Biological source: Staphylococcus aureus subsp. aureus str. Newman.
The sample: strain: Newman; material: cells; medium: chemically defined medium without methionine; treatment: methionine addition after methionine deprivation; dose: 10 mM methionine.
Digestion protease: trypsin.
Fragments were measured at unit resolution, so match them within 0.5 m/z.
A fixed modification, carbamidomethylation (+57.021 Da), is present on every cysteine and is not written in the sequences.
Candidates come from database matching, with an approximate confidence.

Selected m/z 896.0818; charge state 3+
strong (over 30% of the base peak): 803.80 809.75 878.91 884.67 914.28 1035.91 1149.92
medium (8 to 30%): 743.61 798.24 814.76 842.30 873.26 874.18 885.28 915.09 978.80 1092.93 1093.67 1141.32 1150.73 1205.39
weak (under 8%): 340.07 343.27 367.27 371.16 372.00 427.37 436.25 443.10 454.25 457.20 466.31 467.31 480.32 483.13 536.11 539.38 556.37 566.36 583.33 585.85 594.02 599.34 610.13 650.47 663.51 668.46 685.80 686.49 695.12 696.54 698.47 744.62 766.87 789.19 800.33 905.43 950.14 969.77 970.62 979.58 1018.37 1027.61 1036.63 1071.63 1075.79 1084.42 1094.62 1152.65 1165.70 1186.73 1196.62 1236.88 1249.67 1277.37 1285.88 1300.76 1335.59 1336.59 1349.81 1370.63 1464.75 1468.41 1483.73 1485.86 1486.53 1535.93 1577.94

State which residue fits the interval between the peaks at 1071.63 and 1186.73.
The step is 115.10; aspartate (D) has residue mass 115.03 and matches it.

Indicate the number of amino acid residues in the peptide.
23 residues.

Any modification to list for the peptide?
Yes, report a heavy SILAC label on K16 and a heavy SILAC label on K23.

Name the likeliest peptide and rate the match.
EMQNNNEPMIDAIDYK(+8)DTNVSTK(+8)
Match confidence: 99%

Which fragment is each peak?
[(343.27, "y3"), (1071.63, "y9"), (1186.73, "y10"), (594.02, "y10²⁺"), (743.61, "y13²⁺"), (914.28, "y16²⁺"), (978.80, "y17²⁺"), (1035.91, "y18²⁺"), (1092.93, "y19²⁺"), (1149.92, "y20²⁺"), (809.75, "y21³⁺"), (1205.39, "y21-NH3²⁺"), (371.16, "b3-H2O"), (599.34, "b5-H2O"), (842.30, "b7-H2O"), (372.00, "b3-H2O M+1")]

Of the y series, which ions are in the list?
y3, y9, y10, y13, y16, y17, y18, y19, y20 and y21.